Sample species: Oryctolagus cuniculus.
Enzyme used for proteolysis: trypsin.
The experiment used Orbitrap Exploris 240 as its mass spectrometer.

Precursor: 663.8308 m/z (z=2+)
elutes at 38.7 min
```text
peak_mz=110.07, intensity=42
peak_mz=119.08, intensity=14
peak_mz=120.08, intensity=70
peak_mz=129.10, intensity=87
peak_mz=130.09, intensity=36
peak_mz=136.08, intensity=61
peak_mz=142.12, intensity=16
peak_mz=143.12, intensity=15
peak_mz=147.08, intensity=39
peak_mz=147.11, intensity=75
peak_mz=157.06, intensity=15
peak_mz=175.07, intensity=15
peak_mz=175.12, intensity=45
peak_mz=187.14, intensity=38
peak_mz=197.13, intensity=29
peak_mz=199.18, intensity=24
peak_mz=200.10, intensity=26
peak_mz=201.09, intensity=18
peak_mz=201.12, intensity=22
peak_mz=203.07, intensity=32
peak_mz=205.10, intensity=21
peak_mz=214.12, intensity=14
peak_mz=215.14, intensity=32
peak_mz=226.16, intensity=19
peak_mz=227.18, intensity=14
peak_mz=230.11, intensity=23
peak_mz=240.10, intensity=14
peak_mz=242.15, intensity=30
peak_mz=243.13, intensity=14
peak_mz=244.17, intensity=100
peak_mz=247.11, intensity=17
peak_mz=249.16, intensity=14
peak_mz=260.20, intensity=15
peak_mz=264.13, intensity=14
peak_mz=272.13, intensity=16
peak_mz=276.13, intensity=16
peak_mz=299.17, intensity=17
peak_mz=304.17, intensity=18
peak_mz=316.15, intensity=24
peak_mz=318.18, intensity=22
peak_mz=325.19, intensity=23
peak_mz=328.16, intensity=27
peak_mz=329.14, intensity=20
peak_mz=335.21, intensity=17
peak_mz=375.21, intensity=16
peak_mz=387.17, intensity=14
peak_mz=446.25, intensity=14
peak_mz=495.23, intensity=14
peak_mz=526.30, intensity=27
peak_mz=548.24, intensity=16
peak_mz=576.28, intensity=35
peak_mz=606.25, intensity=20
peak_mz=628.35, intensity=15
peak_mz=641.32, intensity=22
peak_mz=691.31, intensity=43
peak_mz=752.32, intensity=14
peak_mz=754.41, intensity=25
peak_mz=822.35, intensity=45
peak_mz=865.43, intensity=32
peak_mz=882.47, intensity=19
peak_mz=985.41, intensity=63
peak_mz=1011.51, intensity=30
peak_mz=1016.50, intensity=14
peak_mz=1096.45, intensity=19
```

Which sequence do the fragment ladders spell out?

The precursor, m/z 663.8308 with charge state 2+, has neutral mass 1325.647 Da.

In the y series, reading runs from the C-terminus and begins at water plus a proton (19.018):
y1 147.11: +128.09 = K
y2 260.20: +113.09 = L/I
y4 526.30: +266.10 = a gap that could be E + H
y5 641.32: +115.02 = D
y6 754.41: +113.09 = L/I
y7 882.47: +128.06 = Q
y8 1011.51: +129.04 = E
From the last y ion to the intact peptide (MH+): 315.14 = a stretch of undetermined residues

Stepping through the b ions from the N-terminus, beginning from a proton (1.007):
b2 203.07: +202.06 = a gap that could be A + M, or D + S
b3 316.15: +113.08 = L/I

These steps get as far as <gap 202.06>LEQLD<gap 266.10>LK, leaving the gaps open. Leu and Ile weigh the same, so both are written L.

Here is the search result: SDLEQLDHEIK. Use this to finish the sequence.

Gap 202.06 -> SD (202.059)
Gap 266.10 -> HE (266.102)
Peptide mass: 1325.646 Da (calculated).

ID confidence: 99%
Peak assignments: {"147.11": "y1+", "260.20": "y2+", "526.30": "y4+", "641.32": "y5+", "754.41": "y6+", "882.47": "y7+", "1011.51": "y8+", "203.07": "b2+", "316.15": "b3+", "129.10": "y1-H2O+", "130.09": "y1-NH3+", "865.43": "y7-NH3+", "175.07": "a2+", "110.07": "H immonium"}
Likely co-fragmented peptide: LTQYMDGSGMPK (2+, m/z 664.30): b2+ 215.14, y2+ 244.17, y3+ 375.21, y6+ 576.28, y7+ 691.31, y8+ 822.35, y9+ 985.41